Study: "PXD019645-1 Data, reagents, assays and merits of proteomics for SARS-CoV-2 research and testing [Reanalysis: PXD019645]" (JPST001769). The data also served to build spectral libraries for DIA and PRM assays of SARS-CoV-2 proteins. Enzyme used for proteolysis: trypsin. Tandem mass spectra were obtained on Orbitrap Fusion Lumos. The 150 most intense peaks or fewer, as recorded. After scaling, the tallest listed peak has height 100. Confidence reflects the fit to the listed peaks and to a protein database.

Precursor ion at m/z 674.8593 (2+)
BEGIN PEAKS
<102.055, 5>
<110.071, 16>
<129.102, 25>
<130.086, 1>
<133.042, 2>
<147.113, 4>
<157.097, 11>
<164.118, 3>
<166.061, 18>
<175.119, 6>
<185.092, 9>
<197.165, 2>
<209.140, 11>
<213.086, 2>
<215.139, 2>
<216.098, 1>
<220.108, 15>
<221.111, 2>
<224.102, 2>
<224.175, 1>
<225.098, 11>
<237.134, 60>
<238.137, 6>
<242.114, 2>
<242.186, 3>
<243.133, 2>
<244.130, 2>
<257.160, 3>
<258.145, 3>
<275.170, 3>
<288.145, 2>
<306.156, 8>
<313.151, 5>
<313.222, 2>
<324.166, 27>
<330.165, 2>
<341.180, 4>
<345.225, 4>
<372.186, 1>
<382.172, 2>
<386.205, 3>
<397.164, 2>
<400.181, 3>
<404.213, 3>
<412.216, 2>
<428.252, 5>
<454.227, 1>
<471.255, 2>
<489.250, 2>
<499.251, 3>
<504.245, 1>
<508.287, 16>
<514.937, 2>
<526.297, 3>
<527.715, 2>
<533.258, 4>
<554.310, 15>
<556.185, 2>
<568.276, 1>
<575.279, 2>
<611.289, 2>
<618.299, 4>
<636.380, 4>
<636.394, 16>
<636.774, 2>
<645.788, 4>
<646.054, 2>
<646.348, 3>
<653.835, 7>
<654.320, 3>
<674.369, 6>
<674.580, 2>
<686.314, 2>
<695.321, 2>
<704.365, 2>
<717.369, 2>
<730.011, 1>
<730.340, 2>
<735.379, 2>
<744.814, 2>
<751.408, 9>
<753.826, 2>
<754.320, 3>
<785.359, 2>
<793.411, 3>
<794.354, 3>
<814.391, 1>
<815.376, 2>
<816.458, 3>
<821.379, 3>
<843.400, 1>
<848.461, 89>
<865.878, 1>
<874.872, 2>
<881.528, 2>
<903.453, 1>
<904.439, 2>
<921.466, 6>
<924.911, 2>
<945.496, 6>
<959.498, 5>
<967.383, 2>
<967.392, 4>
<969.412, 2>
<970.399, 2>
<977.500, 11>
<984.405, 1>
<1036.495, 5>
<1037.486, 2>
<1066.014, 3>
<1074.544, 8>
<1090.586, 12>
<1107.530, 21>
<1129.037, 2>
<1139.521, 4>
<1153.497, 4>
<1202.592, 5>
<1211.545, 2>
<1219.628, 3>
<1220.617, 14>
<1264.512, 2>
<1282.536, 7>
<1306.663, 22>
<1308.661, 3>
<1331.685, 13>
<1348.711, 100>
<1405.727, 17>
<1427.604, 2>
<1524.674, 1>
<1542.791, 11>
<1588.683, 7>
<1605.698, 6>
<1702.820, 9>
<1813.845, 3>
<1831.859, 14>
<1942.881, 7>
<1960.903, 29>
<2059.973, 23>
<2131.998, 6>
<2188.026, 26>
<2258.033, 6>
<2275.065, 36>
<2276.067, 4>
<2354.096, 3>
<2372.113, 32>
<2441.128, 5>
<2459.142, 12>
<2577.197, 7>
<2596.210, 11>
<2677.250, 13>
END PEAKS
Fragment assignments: 147.113 is y1+ +K; 275.170 is y2+ +Q; 404.213 is y3+ +E; 533.258 is y4+ +E; 646.348 is y5+ +L; 793.411 is y6+ +F; 921.466 is y7+ +Q; 1036.495 is y8+ +D; 1107.530 is y9+ +A; 1220.617 is y10+ +L; 242.186 is b2+ +KL; 313.222 is b3+ +A; 428.252 is b4+ +D; 816.458 is b7+ +QFL; 945.496 is b8+ +E; 1074.544 is b9+ +E; 1202.592 is b10+ +Q; 129.102 is y1-H2O+; 130.086 is y1-NH3+; 257.160 is y2-H2O+; 258.145 is y2-NH3+; 386.205 is y3-H2O+; 903.453 is y7-H2O+; 904.439 is y7-NH3+; 224.175 is b2-H2O+; 1348.711 is parent+; 102.055 is Imm-E
Likeliest peptide: KLADQFLEEQK
How sure: 90%
PTMs: none; Chemical formula: C60H97N15O20; Calculated monoisotopic mass: 1347.7034 Da; Intensity explained: 22%; Measured neutral mass: 1347.704 Da